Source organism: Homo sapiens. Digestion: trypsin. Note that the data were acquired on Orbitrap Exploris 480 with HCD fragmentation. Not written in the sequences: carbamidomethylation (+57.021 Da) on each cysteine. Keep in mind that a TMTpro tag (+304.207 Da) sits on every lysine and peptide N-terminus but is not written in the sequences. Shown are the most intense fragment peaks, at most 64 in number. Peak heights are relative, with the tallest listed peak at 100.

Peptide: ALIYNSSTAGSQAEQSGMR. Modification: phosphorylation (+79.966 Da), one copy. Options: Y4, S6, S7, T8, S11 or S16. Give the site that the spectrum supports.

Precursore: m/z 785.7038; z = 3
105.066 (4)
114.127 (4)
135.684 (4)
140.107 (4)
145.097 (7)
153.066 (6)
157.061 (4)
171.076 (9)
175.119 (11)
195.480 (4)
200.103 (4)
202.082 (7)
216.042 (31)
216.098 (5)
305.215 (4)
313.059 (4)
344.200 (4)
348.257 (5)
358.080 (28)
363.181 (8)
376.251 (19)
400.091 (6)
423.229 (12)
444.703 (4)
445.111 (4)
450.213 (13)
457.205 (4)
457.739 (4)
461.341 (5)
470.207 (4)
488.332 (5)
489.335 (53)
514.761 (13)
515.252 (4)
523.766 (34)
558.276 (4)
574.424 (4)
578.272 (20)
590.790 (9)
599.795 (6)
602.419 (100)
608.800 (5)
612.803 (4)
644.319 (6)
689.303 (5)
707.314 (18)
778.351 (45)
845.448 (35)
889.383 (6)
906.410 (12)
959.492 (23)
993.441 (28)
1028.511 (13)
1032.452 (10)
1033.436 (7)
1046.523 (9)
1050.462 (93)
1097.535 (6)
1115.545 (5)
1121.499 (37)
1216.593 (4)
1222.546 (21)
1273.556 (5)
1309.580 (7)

b4 at 845.448 and b5 at 959.492 can be matched with the modification on Y4, but not with it on S6. The site that agrees with b4 at 845.448, b5 at 959.492 and b6 at 1046.523 is Y4 and not S7. b4 at 845.448, b5 at 959.492 and y12 at 1222.546 will fit Y4 but will not fit T8. It sits on Y4: ALIY[+79.9663]NSSTAGSQAEQSGMR.

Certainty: 0.99
Ion assignments: y1 at 175.119, int. QA at 200.103, int. NS at 202.082, Y(ph) immonium at 216.042, int. SQ at 216.098, intact tag at 305.215, a1 at 348.257, int. Y[+79.9663]N at 358.080, y3 at 363.181, b1 at 376.251, y8-H2O++ at 444.703, int. Y[+79.9663]NS at 445.111, y4 at 450.213, int. QAEQ at 457.205, a2 at 461.341, int. LIY[+79.9663] at 470.207, b2 at 489.335, a3 at 574.424, y5 at 578.272, b3 at 602.419, y6-H2O at 689.303, y6 at 707.314, y7 at 778.351, b4 at 845.448, y8-NH3 at 889.383, y8 at 906.410, b5 at 959.492, y9 at 993.441, b6-H2O at 1028.511, y10-H2O at 1032.452, y10-NH3 at 1033.436, b6 at 1046.523, y10 at 1050.462, b7-H2O at 1115.545, y11 at 1121.499, b8-H2O at 1216.593, y12 at 1222.546, y13 at 1309.580